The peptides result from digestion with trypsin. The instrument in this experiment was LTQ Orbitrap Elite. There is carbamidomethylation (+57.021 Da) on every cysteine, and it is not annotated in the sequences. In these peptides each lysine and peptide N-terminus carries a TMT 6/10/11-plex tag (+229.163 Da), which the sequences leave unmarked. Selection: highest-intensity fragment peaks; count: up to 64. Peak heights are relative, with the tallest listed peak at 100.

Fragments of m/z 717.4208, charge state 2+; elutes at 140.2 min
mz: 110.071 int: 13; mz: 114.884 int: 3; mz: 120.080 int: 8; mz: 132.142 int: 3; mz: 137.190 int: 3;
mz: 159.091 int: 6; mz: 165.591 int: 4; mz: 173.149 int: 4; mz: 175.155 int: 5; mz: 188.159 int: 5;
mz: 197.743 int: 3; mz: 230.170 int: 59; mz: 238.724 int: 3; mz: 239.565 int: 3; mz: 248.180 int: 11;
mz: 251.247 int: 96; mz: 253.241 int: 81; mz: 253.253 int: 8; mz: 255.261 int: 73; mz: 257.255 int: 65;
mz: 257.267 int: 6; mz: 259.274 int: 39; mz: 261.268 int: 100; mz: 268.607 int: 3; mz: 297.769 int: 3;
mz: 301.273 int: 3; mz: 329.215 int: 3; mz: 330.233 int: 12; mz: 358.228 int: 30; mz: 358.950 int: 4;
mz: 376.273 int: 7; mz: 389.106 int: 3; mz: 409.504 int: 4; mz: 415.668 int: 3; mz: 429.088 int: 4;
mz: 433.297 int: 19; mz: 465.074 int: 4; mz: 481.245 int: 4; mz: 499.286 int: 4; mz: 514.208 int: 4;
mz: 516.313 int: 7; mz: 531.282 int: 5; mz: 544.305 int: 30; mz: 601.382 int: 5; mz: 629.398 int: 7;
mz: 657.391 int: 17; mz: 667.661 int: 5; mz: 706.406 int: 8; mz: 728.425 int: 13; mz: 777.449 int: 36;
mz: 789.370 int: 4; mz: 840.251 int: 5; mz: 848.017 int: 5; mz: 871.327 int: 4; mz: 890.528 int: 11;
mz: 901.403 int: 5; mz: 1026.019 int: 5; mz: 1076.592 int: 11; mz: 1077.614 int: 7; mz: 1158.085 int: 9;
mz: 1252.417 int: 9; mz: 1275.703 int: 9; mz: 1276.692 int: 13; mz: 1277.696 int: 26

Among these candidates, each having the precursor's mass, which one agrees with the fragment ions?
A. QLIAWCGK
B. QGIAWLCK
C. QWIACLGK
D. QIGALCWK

C, that is, QWIACLGK. Compare the matched b and y ions: 4 for A, 3 for B, 10 for C and 3 for D.

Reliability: 99%
Annotation: immonium W at 159.091 | whole tag at 230.170 | a_1 at 330.233 | b_1 at 358.228 | y_1 at 376.273 | y_2 at 433.297 | a_2 at 516.313 | b_2 at 544.305 | a_3 at 629.398 | b_3 at 657.391 | y_4 at 706.406 | b_4 at 728.425 | y_5 at 777.449 | y_6 at 890.528 | y_7 at 1076.592